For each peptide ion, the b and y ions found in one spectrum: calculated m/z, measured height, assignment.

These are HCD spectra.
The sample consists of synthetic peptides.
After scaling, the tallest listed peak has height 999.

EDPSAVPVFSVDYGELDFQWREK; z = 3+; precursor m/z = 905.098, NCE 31
147.11:43 [y1], 245.08:43 [b2], 432.26:43 [y3], 500.20:118 [b5], 599.27:193 [b6], 618.34:75 [y4], 735.85:32 [y11^2], 746.39:43 [y5],
793.37:32 [y12^2], 842.90:32 [y13^2], 886.42:86 [y14^2], 893.46:172 [y6], 959.95:226 [y15^2], 1008.49:86 [y7], 1009.49:86 [y16^2], 1058.01:999 [y17^2],
1107.55:107 [y18^2], 1121.57:86 [y8], 1143.07:32 [y19^2], 1186.58:64 [y20^2], 1235.11:32 [y21^2], 1250.62:43 [y9], 1307.64:204 [y10], 1470.70:150 [y11],
1585.73:172 [y12], 1684.80:43 [y13], 1771.83:32 [y14]

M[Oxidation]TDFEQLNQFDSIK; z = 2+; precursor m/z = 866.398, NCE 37
147.11:340 [y1], 249.09:999 [b2], 260.20:130 [y2], 347.23:430 [y3], 364.12:529 [b3], 462.26:380 [y4], 511.19:110 [b4], 609.32:410 [y5],
640.23:70 [b5], 737.38:170 [y6], 742.36:20 [y12^2], 768.29:30 [b6], 851.43:410 [y7], 881.37:20 [b7], 964.51:270 [y8], 1092.57:110 [y9],
1221.61:110 [y10], 1368.68:50 [y11], 1483.71:40 [y12]

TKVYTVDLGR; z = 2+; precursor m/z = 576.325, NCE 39
175.12:180 [y1], 230.15:509 [b2], 232.14:40 [y2], 329.22:300 [b3], 345.22:789 [y3], 460.25:100 [y4], 559.32:120 [y5], 660.37:350 [y6],
823.43:999 [y7], 922.50:949 [y8]

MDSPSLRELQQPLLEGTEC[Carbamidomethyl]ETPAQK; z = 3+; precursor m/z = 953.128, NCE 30
147.11:109 [y1], 247.07:217 [b2], 275.17:65 [y2], 443.26:999 [y4], 544.31:217 [y5], 579.28:65 [b10^2], 643.31:391 [b11^2], 673.35:65 [y6],
691.84:239 [b12^2], 748.38:65 [b13^2], 786.88:130 [y14^2], 787.38:87 [b7], 833.38:282 [y7], 962.42:195 [y8], 1029.50:195 [b9], 1063.47:217 [y9],
1120.49:630 [y10], 1157.56:413 [b10], 1249.54:478 [y11], 1262.64:87 [y22^2], 1285.62:673 [b11], 1362.62:261 [y12], 1495.76:87 [b13], 1572.76:87 [y14]

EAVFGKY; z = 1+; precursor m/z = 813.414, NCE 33
201.09:909 [b2], 300.16:999 [b3], 310.18:639 [y2], 367.20:719 [y3], 447.22:60 [b4], 504.25:70 [b5], 514.27:849 [y4], 613.33:170 [y5],
632.34:90 [b6]